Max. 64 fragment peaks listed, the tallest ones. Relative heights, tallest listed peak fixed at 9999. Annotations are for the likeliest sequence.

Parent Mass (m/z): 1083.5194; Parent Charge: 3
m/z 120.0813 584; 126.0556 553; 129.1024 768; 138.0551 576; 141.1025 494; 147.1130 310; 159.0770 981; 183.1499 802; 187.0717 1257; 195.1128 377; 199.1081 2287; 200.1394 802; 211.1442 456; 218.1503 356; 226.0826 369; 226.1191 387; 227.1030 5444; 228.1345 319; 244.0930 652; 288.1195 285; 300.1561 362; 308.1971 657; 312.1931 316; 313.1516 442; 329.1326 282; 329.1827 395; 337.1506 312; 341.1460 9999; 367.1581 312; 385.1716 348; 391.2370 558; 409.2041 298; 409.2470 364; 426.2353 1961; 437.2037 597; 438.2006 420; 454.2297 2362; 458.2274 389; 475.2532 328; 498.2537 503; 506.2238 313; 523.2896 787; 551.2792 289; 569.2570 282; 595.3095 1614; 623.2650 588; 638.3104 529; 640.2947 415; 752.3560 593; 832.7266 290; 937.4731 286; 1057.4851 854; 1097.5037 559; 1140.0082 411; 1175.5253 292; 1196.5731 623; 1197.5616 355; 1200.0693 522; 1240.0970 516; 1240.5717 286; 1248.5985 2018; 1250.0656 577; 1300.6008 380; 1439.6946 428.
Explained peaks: y1 +K at 147.1130, y2 +A at 218.1503, y4 +QE at 475.2532, y5 +Y at 638.3104, y6 +N at 752.3560, y7 +K[Carbamidomethyl] at 937.4731, y8 +C[Carbamidomethyl] at 1097.5037, y9 +V at 1196.5731, y11 +KD at 1439.6946, y20++ at 1200.0693, y21++ +P at 1248.5985, b2 +DA at 187.0717, b3 +I at 300.1561, b6 +PEN at 640.2947, y1-H2O at 129.1024, y2-H2O at 200.1394, y3-H2O at 329.1827, y4-NH3 at 458.2274, b6-NH3 at 623.2650, b22-H2O++ at 1240.0970, a2 at 159.0770, int. TAD at 288.1195, int. LPP at 308.1971, int. PLT at 312.1931, int. PEN at 341.1460, int. PPLT at 409.2470, int. IPEN at 454.2297, int. PLTAD at 498.2537, int. PENLP at 551.2792, int. PPLTAD at 595.3095, imm(F) at 120.0813
Candidate: DAIPENLPPLTADFAEDKDVC[Carbamidomethyl]K[Carbamidomethyl]NYQEAK, probability 90%
PTMs: carbamidomethylation on C21 and carbamidomethylation on K22
Molecular formula: C141H218N36O50S
Monoisotopic mass: 3247.5343 Da
Bond coverage: 14 of 27
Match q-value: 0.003
Source protein: Albumin (ALB, P02769)
Position in protein: 319-346
Precursor neutral mass: 3247.536 Da
Order not fixed by the main ion series: D1-A2, P4-N6, P9-D17, K18-D19, Q25-E26

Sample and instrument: Species of origin: Homo sapiens. Digestion protease: trypsin. Tandem mass spectra were obtained on Q Exactive by means of HCD fragmentation.